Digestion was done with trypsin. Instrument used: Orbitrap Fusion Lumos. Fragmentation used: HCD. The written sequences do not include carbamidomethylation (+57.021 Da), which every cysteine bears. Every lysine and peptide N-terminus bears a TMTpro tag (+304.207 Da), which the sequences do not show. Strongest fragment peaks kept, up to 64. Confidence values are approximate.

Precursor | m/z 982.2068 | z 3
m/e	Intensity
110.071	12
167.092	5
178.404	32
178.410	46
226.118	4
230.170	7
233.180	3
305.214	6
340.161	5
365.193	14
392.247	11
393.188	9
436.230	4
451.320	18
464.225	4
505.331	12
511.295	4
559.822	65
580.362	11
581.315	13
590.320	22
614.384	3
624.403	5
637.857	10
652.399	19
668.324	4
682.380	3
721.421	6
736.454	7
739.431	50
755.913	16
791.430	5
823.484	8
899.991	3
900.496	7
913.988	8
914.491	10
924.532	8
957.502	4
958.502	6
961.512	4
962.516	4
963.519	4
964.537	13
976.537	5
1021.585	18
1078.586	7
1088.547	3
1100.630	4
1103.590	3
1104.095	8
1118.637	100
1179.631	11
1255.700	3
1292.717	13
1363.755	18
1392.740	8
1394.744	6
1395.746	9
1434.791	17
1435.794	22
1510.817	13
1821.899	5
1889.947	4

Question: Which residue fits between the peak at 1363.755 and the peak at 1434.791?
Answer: The residue matching the gap of 71.036 is alanine (A), residue mass 71.037.

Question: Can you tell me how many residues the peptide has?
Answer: The peptide is 23 residues long.

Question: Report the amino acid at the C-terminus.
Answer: Lysine, written K.

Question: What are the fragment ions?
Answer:
Imm-H	110.071
internal PQ	226.118
tag ion	305.214
internal PQN	340.161
b(1)	392.247
internal PTGH	393.188
y(1)	451.320
b(2)	505.331
y(7)^2	511.295
y(8)^2	559.822
y(2)	580.362
a(3)	624.403
b(3)	652.399
b(4)-H2O	721.421
y(4)	736.454
b(4)	739.431
y(12)^2	755.913
y(13)^2	791.430
y(5)	823.484
b(15)^2	913.988
b(15)^2 M+1	914.491
y(6)	924.532
b(16)^2	962.516
b(6)	964.537
prec-NH3^3	976.537
y(7)	1021.585
b(7)	1078.586
y(8)-H2O	1100.630
y(19)^2	1103.590
y(19)^2 M+1	1104.095
y(8)	1118.637
b(8)	1179.631
y(9)	1255.700
b(9)	1292.717
b(10)	1363.755
y(11)-H2O	1395.746
b(11)	1434.791
b(11) M+1	1435.794
y(12)	1510.817

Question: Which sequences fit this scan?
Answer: SLFSPQNTLAAPTGHPPTSGVEK
Est. probability: 0.99

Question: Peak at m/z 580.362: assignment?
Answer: m/z 580.362 = y(2); the last 2 residues (EK), charge 1+.